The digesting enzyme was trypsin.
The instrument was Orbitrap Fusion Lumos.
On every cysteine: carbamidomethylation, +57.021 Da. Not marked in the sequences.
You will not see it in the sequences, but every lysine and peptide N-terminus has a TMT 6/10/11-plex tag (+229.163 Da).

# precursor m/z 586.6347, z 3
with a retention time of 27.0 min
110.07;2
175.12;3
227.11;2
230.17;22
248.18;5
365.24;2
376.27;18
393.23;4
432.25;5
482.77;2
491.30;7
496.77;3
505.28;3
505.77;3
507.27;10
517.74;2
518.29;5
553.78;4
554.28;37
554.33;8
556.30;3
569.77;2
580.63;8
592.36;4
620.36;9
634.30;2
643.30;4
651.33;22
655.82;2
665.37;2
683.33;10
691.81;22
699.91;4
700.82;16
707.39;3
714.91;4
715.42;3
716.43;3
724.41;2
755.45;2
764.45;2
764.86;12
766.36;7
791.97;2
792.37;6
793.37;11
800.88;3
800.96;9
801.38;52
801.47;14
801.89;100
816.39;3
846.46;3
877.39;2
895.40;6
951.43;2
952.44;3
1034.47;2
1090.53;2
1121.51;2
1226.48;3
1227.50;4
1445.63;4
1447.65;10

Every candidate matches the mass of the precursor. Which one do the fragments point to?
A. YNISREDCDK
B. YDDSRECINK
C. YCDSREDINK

Final answer: A, YNISREDCDK. Count the b and y ions that match: 16 for A, 4 for B and 4 for C.

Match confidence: near certain
Peak annotations: y1 +K = 376.27 | y2 +D = 491.30 | y3 +C = 651.33 | y4 +D = 766.36 | y5 +E = 895.40 | y7²⁺ +SR = 569.77 | y9²⁺ +NI = 683.33 | b1 +Y = 393.23 | b2 +N = 507.27 | b3 +I = 620.36 | b4 +S = 707.39 | b5²⁺ +R = 432.25 | b6²⁺ +E = 496.77 | b7²⁺ +D = 554.28 | b8²⁺ +C = 634.30 | b9²⁺ +D = 691.81 | y5-H2O = 877.39 | y6-NH3 = 1034.47 | y6-NH3²⁺ = 517.74 | y7-NH3 = 1121.51 | b5-NH3 = 846.46 | b7-NH3 = 1090.53 | a1 = 365.24 | a3 = 592.36 | prec-H2O³⁺ = 580.63 | tag ion = 230.17